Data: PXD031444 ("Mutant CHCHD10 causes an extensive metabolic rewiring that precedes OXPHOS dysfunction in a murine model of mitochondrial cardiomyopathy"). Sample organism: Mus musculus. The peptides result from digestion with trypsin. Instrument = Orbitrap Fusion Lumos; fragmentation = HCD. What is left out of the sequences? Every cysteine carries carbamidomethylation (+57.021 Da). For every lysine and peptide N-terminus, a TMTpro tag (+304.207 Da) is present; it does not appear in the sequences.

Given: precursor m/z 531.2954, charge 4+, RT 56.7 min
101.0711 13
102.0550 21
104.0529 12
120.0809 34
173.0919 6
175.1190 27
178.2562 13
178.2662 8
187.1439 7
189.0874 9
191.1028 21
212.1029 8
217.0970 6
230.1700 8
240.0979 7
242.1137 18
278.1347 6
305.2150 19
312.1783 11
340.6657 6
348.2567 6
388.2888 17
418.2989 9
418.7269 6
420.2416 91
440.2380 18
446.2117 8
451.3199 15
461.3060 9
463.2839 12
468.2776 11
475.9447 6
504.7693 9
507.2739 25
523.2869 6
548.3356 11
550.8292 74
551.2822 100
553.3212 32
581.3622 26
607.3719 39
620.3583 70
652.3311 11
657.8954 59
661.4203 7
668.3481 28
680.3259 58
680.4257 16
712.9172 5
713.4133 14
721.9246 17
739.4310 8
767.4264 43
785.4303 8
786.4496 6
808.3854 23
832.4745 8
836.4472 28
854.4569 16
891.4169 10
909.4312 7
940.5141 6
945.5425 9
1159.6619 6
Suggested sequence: N(deam)MEQTIKDLQHR - secure
Modified residues: deamidation on N1; Monoisotopic mass: 2121.1498 Da; Cleavages seen: 11 of 11; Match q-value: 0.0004; Measured neutral mass: 2121.152 Da; Residues the ladder does not order: none
Labelled peaks:
101.0711 13 immonium Q
102.0550 21 immonium E
104.0529 12 immonium M
120.0809 34 ?
173.0919 6 ?
175.1190 27 y1
178.2562 13 ?
178.2662 8 ?
187.1439 7 ?
189.0874 9 ?
191.1028 21 ?
212.1029 8 ?
217.0970 6 ?
230.1700 8 ?
240.0979 7 ?
242.1137 18 ?
278.1347 6 ?
305.2150 19 intact tag
312.1783 11 y2
340.6657 6 ?
348.2567 6 ?
388.2888 17 ?
418.2989 9 ?
418.7269 6 ?
420.2416 91 b1
440.2380 18 y3
446.2117 8 ?
451.3199 15 ?
461.3060 9 ?
463.2839 12 ?
468.2776 11 ?
475.9447 6 ?
504.7693 9 ?
507.2739 25 ?
523.2869 6 a2
548.3356 11 internal-KD
550.8292 74 y6^2
551.2822 100 b2
553.3212 32 y4
581.3622 26 ?
607.3719 39 y7^2
620.3583 70 ?
652.3311 11 a3
657.8954 59 y8^2
661.4203 7 internal-IKD
668.3481 28 y5
680.3259 58 b3
680.4257 16 ?
712.9172 5 y9-H2O^2
713.4133 14 y9-NH3^2
721.9246 17 y9^2
739.4310 8 ?
767.4264 43 ?
785.4303 8 b8^2
786.4496 6 y10^2
808.3854 23 b4
832.4745 8 ?
836.4472 28 ?
854.4569 16 ?
891.4169 10 b5-H2O
909.4312 7 b5
940.5141 6 ?
945.5425 9 ?
1159.6619 6 ?